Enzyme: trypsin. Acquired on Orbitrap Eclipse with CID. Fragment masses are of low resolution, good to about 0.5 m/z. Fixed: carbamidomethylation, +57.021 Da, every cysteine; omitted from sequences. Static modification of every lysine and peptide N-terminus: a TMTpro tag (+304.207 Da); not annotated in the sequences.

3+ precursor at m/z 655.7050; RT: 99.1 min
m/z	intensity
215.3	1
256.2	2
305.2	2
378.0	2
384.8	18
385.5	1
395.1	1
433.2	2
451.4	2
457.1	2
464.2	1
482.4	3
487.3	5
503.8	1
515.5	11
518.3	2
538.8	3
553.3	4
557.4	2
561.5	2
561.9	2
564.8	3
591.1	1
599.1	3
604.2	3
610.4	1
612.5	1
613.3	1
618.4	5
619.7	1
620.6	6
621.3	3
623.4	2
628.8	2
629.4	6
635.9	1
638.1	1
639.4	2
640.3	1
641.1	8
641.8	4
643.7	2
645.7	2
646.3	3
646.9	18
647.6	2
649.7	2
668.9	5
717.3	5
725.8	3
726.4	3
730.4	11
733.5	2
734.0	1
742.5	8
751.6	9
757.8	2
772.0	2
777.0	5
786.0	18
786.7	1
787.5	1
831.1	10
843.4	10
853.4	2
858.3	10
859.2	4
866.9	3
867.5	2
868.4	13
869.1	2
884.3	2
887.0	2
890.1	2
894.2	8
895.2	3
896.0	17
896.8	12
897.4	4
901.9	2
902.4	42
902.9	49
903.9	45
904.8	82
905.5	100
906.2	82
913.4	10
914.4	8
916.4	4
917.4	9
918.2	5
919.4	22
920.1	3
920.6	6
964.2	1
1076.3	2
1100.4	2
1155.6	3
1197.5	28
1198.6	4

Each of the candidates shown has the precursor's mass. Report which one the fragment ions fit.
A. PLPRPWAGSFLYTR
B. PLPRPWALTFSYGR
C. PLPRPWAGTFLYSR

Choice B, PLPRPWALTFSYGR. Matching the b and y ions to the spectrum gives 13 for A, 21 for B and 14 for C.

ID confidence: 99%
Peak assignments: 384.8 (b(4)++) | 487.3 (a(2)) | 515.5 (b(2)) | 618.4 (b(8)++) | 629.4 (y(5)) | 725.8 (y(12)++) | 730.4 (y(6)) | 742.5 (b(10)++) | 777.0 (b(11)-H2O++) | 786.0 (b(11)++) | 843.4 (y(7)) | 867.5 (b(12)++) | 887.0 (b(13)-H2O++) | 896.0 (b(13)++) | 1197.5 (y(10)) | 1198.6 (y(10) isotope)